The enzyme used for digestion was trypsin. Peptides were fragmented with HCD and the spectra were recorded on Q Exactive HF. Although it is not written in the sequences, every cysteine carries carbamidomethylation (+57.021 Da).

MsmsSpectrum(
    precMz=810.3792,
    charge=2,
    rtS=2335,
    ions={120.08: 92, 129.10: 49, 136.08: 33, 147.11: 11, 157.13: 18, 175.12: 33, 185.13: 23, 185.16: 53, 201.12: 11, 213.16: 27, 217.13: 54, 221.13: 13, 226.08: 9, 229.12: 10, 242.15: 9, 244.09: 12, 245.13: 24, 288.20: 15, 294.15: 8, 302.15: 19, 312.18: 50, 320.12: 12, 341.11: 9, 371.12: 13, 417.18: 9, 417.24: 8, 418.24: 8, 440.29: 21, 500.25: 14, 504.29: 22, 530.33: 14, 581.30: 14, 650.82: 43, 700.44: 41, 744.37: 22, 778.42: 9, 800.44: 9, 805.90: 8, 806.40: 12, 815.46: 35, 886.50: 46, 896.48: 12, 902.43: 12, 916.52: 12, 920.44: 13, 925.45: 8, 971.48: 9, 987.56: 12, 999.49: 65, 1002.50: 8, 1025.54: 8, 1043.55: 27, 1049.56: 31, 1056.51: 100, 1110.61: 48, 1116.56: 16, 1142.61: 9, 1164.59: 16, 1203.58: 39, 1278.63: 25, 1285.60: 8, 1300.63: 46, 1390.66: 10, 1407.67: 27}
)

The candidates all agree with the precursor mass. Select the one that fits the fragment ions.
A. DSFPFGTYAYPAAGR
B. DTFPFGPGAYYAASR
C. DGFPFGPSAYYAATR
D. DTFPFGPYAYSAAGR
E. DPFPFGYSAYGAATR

C fits best. Matches among the b and y ions: 1 for A, 1 for B, 13 for C, 1 for D and 3 for E.

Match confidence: firm
Assignments:
ion	m/z
imm F	120.08
imm Y	136.08
y1	175.12
internal-GFP	302.15
b3	320.12
b4	417.18
y4	418.24
y9++	500.25
y5	581.30
y12++	650.82
y6	744.37
y8	902.43
y9	999.49
y10	1056.51
y11	1203.58
y12	1300.63